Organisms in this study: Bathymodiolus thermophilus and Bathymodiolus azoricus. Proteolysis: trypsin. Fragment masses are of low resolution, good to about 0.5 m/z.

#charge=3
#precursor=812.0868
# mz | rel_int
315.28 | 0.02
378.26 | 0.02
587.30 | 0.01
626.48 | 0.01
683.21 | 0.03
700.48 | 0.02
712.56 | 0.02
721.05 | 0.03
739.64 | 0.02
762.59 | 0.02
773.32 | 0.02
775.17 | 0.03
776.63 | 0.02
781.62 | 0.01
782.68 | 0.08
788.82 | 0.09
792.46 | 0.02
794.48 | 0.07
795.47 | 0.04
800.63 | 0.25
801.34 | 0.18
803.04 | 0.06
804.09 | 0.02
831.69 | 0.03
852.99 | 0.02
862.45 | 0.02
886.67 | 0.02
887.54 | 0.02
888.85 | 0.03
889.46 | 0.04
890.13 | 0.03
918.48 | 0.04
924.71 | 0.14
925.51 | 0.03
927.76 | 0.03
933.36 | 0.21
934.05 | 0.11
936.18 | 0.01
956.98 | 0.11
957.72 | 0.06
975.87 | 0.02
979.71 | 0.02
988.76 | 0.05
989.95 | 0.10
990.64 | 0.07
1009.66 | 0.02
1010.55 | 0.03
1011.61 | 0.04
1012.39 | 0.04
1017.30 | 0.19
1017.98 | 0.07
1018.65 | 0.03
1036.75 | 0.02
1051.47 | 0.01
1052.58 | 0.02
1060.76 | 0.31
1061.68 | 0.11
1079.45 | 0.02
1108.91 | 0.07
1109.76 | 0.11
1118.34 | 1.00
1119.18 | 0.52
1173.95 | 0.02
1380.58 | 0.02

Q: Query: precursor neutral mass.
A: Multiplying (m/z − 1.00728) by 3 gives a neutral mass of 2433.239 Da.

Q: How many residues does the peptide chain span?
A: Residue count: 22.

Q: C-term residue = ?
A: Lysine, i.e. K.

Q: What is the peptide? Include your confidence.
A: AQDSGQADLALLNDKYEQTLIK, probability 99%

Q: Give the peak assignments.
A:
- y11(2+), 683.21
- y12(2+), 739.64
- y13(2+), 775.17
- y14(2+), 831.69
- y15(2+), 888.85
- y16(2+), 924.71
- y17(2+), 988.76
- y18(2+), 1017.30
- y19(2+), 1060.76
- y20(2+), 1118.34
- y21(3+), 788.82

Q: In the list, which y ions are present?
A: y11, y12, y13, y14, y15, y16, y17, y18, y19, y20 and y21.